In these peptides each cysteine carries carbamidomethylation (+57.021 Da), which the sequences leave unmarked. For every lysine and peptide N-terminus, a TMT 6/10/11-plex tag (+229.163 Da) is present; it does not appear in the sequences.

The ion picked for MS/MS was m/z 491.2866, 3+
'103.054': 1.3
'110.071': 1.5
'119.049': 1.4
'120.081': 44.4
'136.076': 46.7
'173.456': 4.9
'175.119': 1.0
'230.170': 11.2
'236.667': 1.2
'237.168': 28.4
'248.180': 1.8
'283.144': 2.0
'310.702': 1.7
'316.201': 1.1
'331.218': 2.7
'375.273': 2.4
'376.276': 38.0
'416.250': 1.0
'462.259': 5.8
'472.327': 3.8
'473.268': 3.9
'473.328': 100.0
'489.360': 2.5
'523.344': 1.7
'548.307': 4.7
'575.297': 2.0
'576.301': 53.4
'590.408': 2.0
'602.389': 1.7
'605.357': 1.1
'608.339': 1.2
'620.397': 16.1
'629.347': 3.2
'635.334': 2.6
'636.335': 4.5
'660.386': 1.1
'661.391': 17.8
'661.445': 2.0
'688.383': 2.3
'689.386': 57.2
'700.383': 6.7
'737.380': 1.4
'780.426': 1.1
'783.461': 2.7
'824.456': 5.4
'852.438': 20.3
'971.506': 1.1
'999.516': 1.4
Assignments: 376.276 y1 +K, 473.328 y2 +P, 237.168 y2^2, 620.397 y3 +F, 310.702 y3^2, 783.461 y4 +Y, 331.218 b1 +T, 462.259 b2 +M, 576.301 b3 +N, 689.386 b4 +I, 999.516 b6 +YF, 602.389 y3-H2O, 548.307 a3, 661.391 a4, 120.081 imm. F, 136.076 imm. Y, 230.170 cleaved tag
Possible identities:
- TMNIYFPK (very strong)
Molecular formula: C64[13C]8H112N12[15N]2O16S
Matched intensity: 83%
Cleavages seen: 7 of 7
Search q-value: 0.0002
From protein: Phospholipase A-2-activating protein (PLAA, Q9Y263)
Species: Homo sapiens
Precursor neutral mass: 1470.838 Da

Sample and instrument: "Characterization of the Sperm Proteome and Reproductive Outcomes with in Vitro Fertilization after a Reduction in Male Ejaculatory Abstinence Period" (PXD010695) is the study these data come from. Sample: Homo sapiens. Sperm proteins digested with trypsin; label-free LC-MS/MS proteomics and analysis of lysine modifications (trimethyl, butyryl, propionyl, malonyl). Sample conditions: material: sperm from semen; clinical group: normal. The proteins had been digested by trypsin. Note that the data were acquired on Orbitrap Fusion with HCD fragmentation.